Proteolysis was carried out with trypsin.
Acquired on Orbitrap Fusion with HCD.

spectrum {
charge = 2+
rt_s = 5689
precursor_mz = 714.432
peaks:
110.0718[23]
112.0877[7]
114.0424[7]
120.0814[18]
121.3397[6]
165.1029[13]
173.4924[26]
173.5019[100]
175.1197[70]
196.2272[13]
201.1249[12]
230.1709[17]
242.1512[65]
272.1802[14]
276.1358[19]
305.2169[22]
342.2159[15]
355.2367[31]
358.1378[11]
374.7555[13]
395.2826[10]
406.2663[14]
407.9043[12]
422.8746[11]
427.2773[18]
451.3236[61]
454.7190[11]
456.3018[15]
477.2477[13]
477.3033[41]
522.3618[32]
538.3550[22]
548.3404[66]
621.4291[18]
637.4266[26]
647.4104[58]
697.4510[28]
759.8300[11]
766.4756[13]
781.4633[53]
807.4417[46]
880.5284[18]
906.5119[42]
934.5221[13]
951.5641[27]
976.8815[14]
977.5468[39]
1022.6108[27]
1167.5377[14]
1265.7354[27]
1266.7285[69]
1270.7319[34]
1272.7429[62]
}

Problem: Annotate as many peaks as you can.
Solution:
y1 +K[TMTpro]: 451.3236
y2 +A: 522.3618
y3 +V: 621.4291
y4 +C[Carbamidomethyl]: 781.4633
y5 +V: 880.5284
y6 +A: 951.5641
y7 +A: 1022.6108
b1 +[TMTpro]-T: 406.2663
b2 +A: 477.3033
b3 +A: 548.3404
b4 +V: 647.4104
b5 +C[Carbamidomethyl]: 807.4417
b6 +V: 906.5119
b7 +A: 977.5468
internal-AAV: 242.1512
cleaved tag: 305.2169

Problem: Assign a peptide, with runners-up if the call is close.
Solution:
  [TMTpro]-TAAVC[Carbamidomethyl]VAK[TMTpro] [99%]

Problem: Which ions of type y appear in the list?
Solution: y1, y2, y3, y4, y5, y6 and y7.